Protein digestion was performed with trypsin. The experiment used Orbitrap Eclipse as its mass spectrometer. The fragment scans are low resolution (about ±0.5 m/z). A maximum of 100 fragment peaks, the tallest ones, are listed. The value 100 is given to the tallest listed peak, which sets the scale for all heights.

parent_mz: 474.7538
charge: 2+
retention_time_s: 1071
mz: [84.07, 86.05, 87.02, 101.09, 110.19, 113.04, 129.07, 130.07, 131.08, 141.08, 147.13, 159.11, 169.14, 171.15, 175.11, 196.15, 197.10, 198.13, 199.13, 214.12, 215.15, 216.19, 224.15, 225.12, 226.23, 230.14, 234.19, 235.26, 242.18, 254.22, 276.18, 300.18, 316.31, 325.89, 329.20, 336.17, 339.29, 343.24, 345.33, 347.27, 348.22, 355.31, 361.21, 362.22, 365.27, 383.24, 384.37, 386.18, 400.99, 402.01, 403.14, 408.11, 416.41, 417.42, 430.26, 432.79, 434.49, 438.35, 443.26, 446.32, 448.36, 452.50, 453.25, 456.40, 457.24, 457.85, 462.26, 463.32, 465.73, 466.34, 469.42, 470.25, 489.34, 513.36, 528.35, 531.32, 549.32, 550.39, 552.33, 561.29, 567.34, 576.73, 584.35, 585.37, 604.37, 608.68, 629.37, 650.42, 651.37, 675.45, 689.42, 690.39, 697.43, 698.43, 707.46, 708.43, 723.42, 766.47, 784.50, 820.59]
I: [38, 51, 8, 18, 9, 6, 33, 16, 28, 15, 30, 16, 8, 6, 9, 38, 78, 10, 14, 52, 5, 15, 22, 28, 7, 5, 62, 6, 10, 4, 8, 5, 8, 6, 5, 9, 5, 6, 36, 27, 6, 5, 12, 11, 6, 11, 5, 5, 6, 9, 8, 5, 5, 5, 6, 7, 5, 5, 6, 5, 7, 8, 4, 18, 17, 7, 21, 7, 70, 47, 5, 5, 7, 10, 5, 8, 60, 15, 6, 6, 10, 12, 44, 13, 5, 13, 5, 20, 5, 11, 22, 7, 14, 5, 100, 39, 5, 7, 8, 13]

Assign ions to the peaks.
707.46 = y7, 465.73 = precursor-H2O(2+), 234.19 = y2, 549.32 = y5, 214.12 = a2, 86.05 = imm. L/I, 584.35 = b6-H2O, 708.43 = y7+i, 129.07 = y1-H2O, 147.13 = y1, 225.12 = b2-NH3, 347.27 = y3, 689.42 = y7-H2O, 224.15 = b2-H2O, 462.26 = y4, 650.42 = y6, 101.09 = a1, 550.39 = y5+i, 216.19 = y2-H2O, 697.43 = b7-H2O, 585.37 = b6-H2O+i, 820.59 = y8, 383.24 = b4-NH3, 242.18 = b2, 531.32 = y5-H2O, 784.50 = b8-H2O, 463.32 = y4+i, 651.37 = y6+i, 470.25 = b5-NH3

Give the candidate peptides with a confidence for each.
QLGTSDLSK (confidence 0.99)

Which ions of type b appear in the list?
b2.

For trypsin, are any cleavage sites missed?
No.

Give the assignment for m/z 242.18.
The identity of the m/z 242.18 peak is b2: the first 2 residues (QL), charge 1+.

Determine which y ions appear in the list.
y1, y2, y3, y4, y5, y6, y7 and y8.